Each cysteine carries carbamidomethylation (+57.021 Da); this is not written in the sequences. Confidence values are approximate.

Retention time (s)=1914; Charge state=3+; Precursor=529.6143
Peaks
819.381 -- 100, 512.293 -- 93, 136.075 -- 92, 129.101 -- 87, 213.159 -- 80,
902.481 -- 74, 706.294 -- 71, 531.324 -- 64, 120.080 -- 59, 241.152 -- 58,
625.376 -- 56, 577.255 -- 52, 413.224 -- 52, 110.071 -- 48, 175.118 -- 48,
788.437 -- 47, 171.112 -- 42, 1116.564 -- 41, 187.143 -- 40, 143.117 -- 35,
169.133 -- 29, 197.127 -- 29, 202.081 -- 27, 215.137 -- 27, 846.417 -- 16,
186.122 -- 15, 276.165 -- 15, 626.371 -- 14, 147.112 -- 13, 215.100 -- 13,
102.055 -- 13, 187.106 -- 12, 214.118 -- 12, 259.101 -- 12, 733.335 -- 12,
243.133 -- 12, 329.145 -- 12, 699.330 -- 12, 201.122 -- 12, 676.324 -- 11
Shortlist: {"LGSNVDVNYIVHTR": 0.99}
Chemical formula: C69H111N21O22; Calculated mass: 1585.8213 Da; Precursor mass error: -0.1 ppm; Intensity explained: 53%; Bond coverage: 9 of 13; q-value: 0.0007; Protein match: Ubiquinone biosynthesis O-methyltransferase (ubiG, Q9KSJ9); Location: 230-243; Order taken from the database: L1-G2, S3-V5, D6-V7
Marked peaks:
512.293  y4+
136.075  imm(Y)
213.159  int(IV)
902.481  y7+
625.376  y5+
413.224  y3+
110.071  imm(H)
175.118  y1+
788.437  y6+
171.112  b2+
1116.564  y9+
143.117  a2+
202.081  int(SN)
186.122  int(NV-CO)
276.165  y2+
215.100  int(VD)
187.106  int(VD-CO)
214.118  int(NV)
259.101  int(GSN)
329.145  int(NVD)

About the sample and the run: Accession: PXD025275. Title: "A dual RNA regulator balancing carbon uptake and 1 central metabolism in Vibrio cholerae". The sample originates from Vibrio cholerae O1 biovar El Tor str. N16961. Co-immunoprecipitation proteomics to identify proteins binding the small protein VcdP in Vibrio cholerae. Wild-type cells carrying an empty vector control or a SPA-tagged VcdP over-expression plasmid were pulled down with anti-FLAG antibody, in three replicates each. Anti-FLAG co-immunoprecipitation from mid-log LB cultures; SP3 cleanup, reduction, alkylation, trypsin digestion; nanoLC on Acclaim PepMap C18 (50 cm) coupled to Q Exactive Plus; Proteome Discoverer SequestHT search. Conditions of this sample: material: cell lysate immunoprecipitate; genotype: wild type with empty vector control; treatment: anti-FLAG pull-down; medium: LB; time: mid-log phase. The digest was prepared with trypsin. Instrument: Q Exactive Plus (fragmentation by HCD).